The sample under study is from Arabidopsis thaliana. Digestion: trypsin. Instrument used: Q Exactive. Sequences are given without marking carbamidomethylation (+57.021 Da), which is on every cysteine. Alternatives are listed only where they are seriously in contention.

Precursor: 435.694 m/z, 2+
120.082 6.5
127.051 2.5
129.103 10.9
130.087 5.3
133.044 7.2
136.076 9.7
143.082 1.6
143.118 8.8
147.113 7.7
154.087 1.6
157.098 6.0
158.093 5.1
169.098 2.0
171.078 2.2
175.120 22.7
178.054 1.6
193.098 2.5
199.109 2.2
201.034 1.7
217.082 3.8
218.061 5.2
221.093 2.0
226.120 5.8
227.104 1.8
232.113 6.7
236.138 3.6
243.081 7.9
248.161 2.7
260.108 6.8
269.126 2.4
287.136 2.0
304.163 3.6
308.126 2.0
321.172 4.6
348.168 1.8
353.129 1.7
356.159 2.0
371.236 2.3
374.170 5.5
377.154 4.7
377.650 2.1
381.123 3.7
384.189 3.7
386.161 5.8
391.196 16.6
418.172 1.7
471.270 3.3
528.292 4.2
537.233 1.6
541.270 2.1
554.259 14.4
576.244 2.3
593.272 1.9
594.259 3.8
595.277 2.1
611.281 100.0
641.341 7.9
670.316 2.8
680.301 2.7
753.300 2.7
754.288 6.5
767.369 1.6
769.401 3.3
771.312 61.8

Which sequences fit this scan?
1. VCGYSER (prob. 0.99)

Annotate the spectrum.
133.044  imm. C(cam)
136.076  imm. Y
158.093  y1-NH3
175.120  y1
193.098  GY-CO internal
217.082  SE internal
218.061  CG internal
221.093  GY internal
232.113  a2
260.108  b2
287.136  y2-NH3
304.163  y2
308.126  GYS internal
374.170  y3-NH3
377.154  y6-H2O²⁺
377.650  y6-NH3²⁺
381.123  CGY internal
386.161  y6²⁺
391.196  y3
537.233  y4-NH3
554.259  y4
593.272  y5-H2O
594.259  y5-NH3
611.281  y5
753.300  y6-H2O
754.288  y6-NH3
771.312  y6

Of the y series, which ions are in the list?
y1, y2, y3, y4, y5 and y6.

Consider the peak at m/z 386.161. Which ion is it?
For m/z 386.161, the assignment is y6²⁺: the last 6 residues (CGYSER), charge 2+.

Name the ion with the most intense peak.
Ion: y5. m/z: 611.281. Corresponds to the last 5 residues (GYSER), charge 1+.